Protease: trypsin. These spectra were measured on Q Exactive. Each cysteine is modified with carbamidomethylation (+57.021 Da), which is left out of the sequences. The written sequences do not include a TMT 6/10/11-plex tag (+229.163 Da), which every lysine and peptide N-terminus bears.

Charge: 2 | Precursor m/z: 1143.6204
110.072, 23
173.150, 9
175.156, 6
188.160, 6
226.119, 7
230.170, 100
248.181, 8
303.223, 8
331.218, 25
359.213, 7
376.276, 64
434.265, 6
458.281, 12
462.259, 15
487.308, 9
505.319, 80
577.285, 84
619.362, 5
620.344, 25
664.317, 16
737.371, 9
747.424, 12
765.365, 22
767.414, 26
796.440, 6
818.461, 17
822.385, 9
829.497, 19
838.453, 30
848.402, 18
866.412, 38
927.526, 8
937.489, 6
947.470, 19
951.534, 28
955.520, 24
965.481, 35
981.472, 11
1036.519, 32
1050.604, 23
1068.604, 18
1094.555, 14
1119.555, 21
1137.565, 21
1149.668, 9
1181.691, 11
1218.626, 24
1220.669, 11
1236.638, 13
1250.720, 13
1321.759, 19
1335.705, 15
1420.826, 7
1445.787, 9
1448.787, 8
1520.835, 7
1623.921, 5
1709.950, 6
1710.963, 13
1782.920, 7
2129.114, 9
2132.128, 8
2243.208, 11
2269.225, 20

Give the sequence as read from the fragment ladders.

A precursor at m/z 1143.6204 with charge 2+ means a neutral mass of 2285.226 Da.

In the y series, reading runs from the C-terminus and begins at water plus a proton (19.018):
y1 376.276: +357.258 = K(+229.16)
y2 505.319: +129.043 = E
y3 620.344: +115.025 = D
y4 767.414: +147.070 = F
y5 838.453: +71.039 = A
y6 951.534: +113.081 = L/I
y7 1050.604: +99.070 = V
y8 1149.668: +99.064 = V
y9 1250.720: +101.052 = T
y10 1321.759: +71.039 = A
y11 1420.826: +99.067 = V
y? 1709.950: +289.124 = a gap of unknown composition
MH+ - last y ion: 576.28 = a gap of unknown composition

In the b series, reading runs from the N-terminus and begins at a proton (1.007):
b1 331.218: +330.211 = T with the terminal +229.16
b2 462.259: +131.041 = M
b3 577.285: +115.026 = D
b4 664.317: +87.032 = S
b5 765.365: +101.048 = T
b6 866.412: +101.047 = T
b7 965.481: +99.069 = V
b8 1036.519: +71.038 = A
b9 1137.565: +101.046 = T
b10 1236.638: +99.073 = V
b11 1335.705: +99.067 = V
b12 1448.787: +113.082 = L/I

TMDSTTVATVVLAFDEK is the matched peptide, and its calculated mass is 2285.223 Da. Telling L from I takes more than these masses.

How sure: 99%
Matched peaks: 376.28 -> y1 +K, 505.32 -> y2 +E, 620.34 -> y3 +D, 767.41 -> y4 +F, 838.45 -> y5 +A, 951.53 -> y6 +L, 1050.60 -> y7 +V, 1149.67 -> y8 +V, 1250.72 -> y9 +T, 1321.76 -> y10 +A, 1420.83 -> y11 +V, 1709.95 -> y14 +STT, 331.22 -> b1 +T, 462.26 -> b2 +M, 577.29 -> b3 +D, 664.32 -> b4 +S, 765.37 -> b5 +T, 866.41 -> b6 +T, 965.48 -> b7 +V, 1036.52 -> b8 +A, 1137.57 -> b9 +T, 1236.64 -> b10 +V, 1335.71 -> b11 +V, 1448.79 -> b12 +L, 487.31 -> y2-18, 848.40 -> b6-18, 947.47 -> b7-18, 1119.56 -> b9-18, 1218.63 -> b10-18, 303.22 -> a1, 434.27 -> a2, 737.37 -> a5, 937.49 -> a7, 230.17 -> whole tag